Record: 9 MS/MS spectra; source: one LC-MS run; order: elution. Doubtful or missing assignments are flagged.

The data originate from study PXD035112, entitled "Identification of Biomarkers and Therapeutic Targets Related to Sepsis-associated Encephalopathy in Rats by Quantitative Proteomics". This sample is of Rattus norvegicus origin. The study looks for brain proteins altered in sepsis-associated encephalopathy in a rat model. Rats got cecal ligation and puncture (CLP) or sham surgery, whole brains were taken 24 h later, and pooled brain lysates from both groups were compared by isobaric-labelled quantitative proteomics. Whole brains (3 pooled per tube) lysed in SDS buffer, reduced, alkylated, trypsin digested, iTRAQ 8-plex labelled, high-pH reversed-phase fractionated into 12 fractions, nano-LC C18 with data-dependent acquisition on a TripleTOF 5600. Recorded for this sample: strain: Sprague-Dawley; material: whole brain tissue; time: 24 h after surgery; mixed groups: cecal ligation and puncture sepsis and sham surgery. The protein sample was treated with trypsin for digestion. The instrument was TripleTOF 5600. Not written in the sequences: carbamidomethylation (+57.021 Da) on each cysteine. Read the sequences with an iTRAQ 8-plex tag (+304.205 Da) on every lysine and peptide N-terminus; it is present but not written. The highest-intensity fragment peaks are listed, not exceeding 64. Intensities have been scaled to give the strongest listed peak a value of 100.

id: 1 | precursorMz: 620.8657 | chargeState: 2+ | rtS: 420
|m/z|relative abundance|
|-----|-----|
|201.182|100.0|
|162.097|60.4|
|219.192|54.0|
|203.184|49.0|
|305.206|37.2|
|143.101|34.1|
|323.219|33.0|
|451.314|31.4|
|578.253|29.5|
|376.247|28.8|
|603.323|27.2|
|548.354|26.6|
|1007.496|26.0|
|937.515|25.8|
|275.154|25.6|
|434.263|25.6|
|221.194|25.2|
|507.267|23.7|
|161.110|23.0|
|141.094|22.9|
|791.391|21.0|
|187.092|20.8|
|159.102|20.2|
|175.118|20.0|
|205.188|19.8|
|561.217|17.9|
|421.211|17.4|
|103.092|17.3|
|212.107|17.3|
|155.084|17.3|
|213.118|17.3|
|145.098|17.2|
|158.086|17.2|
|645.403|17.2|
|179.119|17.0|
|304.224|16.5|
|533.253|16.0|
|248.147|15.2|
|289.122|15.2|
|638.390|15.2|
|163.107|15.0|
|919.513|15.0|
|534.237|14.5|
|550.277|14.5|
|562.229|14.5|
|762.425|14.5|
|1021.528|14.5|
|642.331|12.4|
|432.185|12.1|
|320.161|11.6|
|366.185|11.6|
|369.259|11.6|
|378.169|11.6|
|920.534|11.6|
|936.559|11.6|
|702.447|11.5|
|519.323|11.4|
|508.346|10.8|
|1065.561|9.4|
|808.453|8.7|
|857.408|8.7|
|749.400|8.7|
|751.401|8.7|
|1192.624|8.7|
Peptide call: unidentified

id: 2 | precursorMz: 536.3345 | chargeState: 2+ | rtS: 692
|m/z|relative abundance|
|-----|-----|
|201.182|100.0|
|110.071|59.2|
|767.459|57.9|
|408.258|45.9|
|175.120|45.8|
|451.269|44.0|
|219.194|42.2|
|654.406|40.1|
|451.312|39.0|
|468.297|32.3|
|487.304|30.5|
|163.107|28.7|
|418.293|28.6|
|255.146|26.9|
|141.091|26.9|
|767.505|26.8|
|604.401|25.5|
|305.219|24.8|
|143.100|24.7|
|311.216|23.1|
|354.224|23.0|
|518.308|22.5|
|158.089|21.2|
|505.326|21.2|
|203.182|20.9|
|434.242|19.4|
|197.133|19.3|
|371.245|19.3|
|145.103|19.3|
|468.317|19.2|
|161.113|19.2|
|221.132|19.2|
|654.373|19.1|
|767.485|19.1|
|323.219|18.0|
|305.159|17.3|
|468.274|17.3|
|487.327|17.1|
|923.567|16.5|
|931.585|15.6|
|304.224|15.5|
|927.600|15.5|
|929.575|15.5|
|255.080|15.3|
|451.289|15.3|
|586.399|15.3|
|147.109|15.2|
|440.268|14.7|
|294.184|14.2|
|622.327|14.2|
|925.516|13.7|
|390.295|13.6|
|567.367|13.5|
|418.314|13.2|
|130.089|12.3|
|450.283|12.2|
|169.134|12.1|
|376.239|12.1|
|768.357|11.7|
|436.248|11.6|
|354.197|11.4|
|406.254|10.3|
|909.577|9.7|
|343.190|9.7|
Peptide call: ISVPPVR, probability 75%
Fragment matches: 175.120 = y1, 294.184 = internal VPP, 371.245 = y3, 390.295 = a1, 418.293 = b1, 450.283 = y4-H2O, 451.269 = y4-NH3, 468.297 = y4, 487.327 = b2-H2O, 505.326 = b2, 567.367 = y5, 586.399 = b3-H2O, 604.401 = b3, 654.406 = y6

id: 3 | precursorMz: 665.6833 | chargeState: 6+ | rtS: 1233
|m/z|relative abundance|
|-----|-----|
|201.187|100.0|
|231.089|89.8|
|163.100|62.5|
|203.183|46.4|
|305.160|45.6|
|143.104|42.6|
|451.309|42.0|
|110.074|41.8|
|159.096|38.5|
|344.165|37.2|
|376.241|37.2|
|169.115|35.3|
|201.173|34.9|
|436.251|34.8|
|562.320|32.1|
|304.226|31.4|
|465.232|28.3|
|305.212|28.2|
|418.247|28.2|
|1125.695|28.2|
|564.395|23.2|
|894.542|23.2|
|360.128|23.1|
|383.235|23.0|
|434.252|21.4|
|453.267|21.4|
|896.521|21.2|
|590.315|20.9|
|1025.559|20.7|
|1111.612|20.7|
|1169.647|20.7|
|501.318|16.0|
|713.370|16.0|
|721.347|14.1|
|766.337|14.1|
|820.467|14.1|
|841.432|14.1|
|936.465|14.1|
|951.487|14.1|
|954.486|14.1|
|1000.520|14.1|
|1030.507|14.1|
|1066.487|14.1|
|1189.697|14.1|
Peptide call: not identified

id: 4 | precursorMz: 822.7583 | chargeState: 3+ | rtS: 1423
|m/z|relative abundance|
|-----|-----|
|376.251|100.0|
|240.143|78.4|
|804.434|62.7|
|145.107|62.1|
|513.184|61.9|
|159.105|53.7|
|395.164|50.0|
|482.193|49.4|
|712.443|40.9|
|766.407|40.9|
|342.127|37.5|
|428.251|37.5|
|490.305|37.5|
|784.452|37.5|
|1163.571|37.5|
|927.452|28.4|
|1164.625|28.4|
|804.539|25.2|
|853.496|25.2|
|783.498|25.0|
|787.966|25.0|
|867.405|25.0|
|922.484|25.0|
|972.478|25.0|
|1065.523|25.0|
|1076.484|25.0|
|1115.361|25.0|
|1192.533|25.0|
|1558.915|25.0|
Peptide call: unidentified

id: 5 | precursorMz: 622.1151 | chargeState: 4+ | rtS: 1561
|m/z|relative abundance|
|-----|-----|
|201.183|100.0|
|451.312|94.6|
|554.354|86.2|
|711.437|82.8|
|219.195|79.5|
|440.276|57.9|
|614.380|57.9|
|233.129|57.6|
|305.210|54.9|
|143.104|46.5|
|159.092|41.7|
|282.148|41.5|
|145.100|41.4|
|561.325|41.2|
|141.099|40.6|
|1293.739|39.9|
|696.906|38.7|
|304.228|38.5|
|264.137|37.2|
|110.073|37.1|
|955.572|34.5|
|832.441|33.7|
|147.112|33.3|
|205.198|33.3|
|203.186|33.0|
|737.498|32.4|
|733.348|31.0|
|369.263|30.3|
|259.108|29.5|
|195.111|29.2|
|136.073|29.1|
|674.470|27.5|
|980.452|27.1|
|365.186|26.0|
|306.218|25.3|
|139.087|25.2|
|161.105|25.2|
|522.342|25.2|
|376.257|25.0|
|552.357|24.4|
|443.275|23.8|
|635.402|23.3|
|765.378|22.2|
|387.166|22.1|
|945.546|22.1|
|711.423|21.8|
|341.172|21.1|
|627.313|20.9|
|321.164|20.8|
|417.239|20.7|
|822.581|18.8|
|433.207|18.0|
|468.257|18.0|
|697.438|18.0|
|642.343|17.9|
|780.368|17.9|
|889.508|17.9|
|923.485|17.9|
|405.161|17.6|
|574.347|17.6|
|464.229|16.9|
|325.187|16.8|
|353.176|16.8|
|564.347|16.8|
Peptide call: KIQEWVPPSTPYK, probability 60%
Fragment matches: 136.073 = imm Y, 159.092 = imm W, 369.263 = b1²⁺, 451.312 = y1, 554.354 = b4²⁺, 614.380 = y2, 711.437 = y3

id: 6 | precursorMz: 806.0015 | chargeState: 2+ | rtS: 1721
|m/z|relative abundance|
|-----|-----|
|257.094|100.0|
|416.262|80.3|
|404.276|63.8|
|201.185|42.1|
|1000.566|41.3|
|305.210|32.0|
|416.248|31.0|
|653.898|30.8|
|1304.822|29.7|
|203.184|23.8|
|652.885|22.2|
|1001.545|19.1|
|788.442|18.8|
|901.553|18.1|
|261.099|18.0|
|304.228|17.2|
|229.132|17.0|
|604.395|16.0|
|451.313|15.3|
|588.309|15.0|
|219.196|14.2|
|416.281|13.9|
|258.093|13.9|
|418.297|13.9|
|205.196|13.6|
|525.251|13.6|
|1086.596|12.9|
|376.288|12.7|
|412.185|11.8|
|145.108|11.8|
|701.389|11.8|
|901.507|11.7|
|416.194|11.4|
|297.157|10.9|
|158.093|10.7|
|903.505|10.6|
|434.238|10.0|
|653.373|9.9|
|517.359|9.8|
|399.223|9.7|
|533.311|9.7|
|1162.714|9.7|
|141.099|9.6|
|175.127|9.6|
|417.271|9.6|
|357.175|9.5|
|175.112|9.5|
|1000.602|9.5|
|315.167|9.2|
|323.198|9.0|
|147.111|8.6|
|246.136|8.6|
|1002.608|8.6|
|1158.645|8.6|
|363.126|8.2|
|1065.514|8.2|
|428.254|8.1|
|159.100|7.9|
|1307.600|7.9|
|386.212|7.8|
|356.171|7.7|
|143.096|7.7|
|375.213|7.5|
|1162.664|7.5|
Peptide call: no peptide assigned

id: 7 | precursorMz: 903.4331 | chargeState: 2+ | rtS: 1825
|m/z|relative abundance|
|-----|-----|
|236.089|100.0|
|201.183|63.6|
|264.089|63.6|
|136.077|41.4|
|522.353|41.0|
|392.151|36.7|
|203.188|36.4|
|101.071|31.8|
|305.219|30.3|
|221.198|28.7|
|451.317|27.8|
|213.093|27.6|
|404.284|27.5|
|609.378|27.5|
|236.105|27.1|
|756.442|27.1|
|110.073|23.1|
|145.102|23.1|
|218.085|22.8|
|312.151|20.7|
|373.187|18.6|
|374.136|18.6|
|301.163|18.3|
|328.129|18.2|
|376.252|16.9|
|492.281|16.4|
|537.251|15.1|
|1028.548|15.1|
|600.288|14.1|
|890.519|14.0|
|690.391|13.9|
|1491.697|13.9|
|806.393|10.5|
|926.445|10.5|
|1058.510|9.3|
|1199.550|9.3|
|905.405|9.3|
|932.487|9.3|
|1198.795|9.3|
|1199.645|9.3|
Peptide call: unknown

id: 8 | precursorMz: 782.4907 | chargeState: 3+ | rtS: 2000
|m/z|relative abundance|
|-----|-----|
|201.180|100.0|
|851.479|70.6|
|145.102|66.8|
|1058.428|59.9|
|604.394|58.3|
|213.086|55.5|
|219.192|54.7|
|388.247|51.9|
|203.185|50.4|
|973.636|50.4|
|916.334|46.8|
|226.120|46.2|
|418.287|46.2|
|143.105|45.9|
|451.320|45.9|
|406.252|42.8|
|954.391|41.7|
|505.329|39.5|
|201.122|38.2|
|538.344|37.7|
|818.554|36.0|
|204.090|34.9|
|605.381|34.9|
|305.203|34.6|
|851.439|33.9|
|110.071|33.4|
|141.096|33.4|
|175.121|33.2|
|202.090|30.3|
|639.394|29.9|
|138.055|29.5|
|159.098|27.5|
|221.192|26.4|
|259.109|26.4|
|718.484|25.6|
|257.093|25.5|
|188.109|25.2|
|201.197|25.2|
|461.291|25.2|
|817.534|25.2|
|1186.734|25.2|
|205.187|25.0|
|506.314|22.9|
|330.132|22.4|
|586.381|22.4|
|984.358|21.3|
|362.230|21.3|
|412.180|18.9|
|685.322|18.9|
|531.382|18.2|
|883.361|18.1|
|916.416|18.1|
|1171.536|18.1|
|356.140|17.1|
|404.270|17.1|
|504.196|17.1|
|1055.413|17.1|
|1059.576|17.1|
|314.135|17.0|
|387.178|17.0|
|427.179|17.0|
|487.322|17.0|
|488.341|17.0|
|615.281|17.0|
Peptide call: TRQVVSVGLQRVGLPK, probability 25% / TVVIVIETPDGVPIKR selected as M+1, probability 10%
More than one sequence is compatible with the scan.
Fragment matches for the leading candidate: 406.252 = b1, 451.320 = y1, 487.322 = y6²⁺, 718.484 = y4, 817.534 = y5, 973.636 = y6

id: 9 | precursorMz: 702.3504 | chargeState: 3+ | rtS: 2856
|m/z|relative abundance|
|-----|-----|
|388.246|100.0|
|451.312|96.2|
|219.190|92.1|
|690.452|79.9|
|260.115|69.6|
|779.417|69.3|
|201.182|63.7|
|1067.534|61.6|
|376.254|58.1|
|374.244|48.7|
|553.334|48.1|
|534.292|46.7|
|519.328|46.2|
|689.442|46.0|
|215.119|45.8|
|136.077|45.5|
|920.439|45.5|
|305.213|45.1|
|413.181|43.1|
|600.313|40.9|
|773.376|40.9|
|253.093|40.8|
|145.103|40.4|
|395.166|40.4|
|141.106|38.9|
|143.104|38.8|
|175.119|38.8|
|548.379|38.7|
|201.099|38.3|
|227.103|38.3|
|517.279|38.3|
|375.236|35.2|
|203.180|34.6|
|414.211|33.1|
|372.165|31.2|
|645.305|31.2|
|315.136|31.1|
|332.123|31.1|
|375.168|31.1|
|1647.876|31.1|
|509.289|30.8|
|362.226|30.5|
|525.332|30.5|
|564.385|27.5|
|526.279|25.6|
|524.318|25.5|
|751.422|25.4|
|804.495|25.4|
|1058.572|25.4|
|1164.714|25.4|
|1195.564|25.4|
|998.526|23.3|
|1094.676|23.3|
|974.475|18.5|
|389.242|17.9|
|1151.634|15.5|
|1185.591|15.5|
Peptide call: TFPEMQFFQQENVR, probability 85%
Fragment matches: 175.119 = y1, 305.213 = cleaved tag, 517.279 = y4, 525.332 = a2, 553.334 = b2, 773.376 = y6, 779.417 = b4, 1067.534 = y8, 1185.591 = b7, 1195.564 = y9